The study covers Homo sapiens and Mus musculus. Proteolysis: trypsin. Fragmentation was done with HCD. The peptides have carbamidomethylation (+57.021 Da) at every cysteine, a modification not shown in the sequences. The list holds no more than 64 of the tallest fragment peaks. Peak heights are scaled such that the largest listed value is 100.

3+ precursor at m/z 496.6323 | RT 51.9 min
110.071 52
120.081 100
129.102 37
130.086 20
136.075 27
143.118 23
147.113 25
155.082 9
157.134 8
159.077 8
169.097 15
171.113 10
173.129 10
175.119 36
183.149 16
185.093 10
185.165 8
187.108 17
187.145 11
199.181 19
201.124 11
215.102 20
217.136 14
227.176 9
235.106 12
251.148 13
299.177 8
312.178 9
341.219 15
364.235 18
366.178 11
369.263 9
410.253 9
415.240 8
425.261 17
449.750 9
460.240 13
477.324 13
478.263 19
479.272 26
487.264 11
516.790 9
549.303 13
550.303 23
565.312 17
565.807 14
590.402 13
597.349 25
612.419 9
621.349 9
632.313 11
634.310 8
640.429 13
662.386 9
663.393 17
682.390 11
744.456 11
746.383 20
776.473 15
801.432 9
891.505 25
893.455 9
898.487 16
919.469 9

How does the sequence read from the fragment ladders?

Charge 3+ and m/z 496.6323 put the neutral mass of the precursor at 1486.875 Da.

y ions, from the C-terminus, starting at water plus a proton (19.018):
y1 175.119: +156.101 = R
y2 312.178: +137.059 = H
y3 425.261: +113.083 = L/I
y5 597.349: +172.088 = a gap that could be A + T
y7 801.432: +204.083 = a gap that could be F + G
y8 898.487: +97.055 = P
The last y ion falls 589.40 short of MH+, which corresponds to a gap, left open

b ladder from the N-terminus, baseline proton = 1.007:
b2 227.176: +226.169 = maybe L/I + L/I
b3 364.235: +137.059 = H
b4 477.324: +113.089 = L/I
b5 590.402: +113.078 = L/I

Sequence with mass gaps: <226.169>HLLP<204.083><172.088>LHR. Mass does not tell L from I, so L stands for either.

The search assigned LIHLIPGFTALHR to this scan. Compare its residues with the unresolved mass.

226.169 = LI (calculated 226.168)
204.083 = GF (calculated 204.090)
172.088 = TA (calculated 172.085)
Peptide mass: 1486.877 Da (calculated).

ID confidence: 0.99
Assigned peaks: Imm-F (120.081), Imm-H (110.071), y(1) (175.119), y(4)-NH3 (479.272), y(5) (597.349), a(2) (199.181), b(3) (364.235), y(3) (425.261), y(8) (898.487), b(5) (590.402), b(4) (477.324), y(7) (801.432), b(2) (227.176), y(8)++ (449.750), y(2) (312.178), y(5)++ (299.177)